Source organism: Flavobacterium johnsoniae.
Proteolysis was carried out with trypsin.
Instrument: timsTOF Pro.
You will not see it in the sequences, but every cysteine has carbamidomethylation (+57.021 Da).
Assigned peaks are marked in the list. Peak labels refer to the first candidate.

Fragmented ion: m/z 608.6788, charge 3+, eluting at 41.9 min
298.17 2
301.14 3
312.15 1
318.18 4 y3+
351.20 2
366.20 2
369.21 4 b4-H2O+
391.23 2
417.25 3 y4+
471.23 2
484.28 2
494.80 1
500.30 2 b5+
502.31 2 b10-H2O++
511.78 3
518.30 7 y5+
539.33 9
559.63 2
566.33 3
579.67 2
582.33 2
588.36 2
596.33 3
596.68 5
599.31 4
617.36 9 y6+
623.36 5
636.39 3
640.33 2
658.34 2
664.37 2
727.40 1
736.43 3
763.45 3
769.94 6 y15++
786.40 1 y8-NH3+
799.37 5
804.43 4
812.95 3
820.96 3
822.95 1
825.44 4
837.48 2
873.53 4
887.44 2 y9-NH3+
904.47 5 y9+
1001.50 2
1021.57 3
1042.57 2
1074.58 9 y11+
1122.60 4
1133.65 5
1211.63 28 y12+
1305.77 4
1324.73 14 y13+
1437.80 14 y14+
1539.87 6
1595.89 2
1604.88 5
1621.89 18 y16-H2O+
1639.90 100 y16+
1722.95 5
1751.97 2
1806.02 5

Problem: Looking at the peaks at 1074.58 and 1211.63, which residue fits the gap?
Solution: A gap of 137.05 fits histidine (H), residue mass 137.06.

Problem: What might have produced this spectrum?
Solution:
1. AITTILHGLTGEVTVNGK 99%

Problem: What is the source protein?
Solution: Copper-containing nitrite reductase (SAMN05444388_105164, A0A1M5NZE9), residues 419 to 436.

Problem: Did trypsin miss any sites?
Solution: Missed cleavages: none.